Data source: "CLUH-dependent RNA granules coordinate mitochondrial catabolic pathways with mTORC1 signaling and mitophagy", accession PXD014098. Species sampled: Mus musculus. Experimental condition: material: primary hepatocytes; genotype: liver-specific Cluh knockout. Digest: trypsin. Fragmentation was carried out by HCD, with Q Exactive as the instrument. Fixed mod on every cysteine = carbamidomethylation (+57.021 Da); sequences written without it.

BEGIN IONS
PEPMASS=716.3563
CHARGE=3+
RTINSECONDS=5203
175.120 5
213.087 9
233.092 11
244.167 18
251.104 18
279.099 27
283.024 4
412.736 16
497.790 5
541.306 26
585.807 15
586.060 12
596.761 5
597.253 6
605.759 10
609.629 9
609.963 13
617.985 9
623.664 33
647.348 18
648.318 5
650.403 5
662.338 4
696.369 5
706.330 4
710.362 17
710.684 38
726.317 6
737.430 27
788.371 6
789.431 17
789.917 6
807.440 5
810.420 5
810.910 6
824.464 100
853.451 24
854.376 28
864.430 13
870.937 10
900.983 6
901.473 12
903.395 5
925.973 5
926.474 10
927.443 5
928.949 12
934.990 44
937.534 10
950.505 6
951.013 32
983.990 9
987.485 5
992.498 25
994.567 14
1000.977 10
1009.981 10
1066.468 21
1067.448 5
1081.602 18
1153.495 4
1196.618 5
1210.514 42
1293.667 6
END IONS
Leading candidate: YDYQRQPDSGISSIRSFK
Confidence: firm, 99%
Runners-up: none found
Modified residues: none
Molecular formula: C94H143N27O31
Calculated monoisotopic mass: 2146.0443 Da
Precursor error: +1.3 ppm
Explained intensity: 72%
Cleavages seen: 15 of 17
From protein: Dolichyl-diphosphooligosaccharide--protein glycosyltransferase subunit 1 (Rpn1, Q91YQ5)
Residues: 265-282
Protein's organism: Mus musculus
Residues whose order the peaks leave open: I14-S16
Fragment ions: 213.09 = internal PD, 251.10 = a2, 279.10 = b2, 412.74 = y7++, 497.79 = y9++, 541.31 = y10++, 596.76 = b10-H2O++, 597.25 = b10-NH3++, 605.76 = b10++, 623.66 = y16+++, 647.35 = y12++, 650.40 = y5, 710.36 = prec-H2O+++, 710.68 = prec-NH3+++, 726.32 = b5, 737.43 = y6, 789.43 = y14++, 807.44 = y7-NH3, 824.46 = y7, 853.45 = y15++, 854.38 = b6, 925.97 = y16-H2O++, 926.47 = y16-NH3++, 927.44 = b16++, 934.99 = y16++, 937.53 = y8, 983.99 = y17-NH3++, 992.50 = y17++, 994.57 = y9, 1000.98 = b17++, 1066.47 = b8, 1081.60 = y10, 1153.50 = b9, 1196.62 = y11, 1210.51 = b10, 1293.67 = y12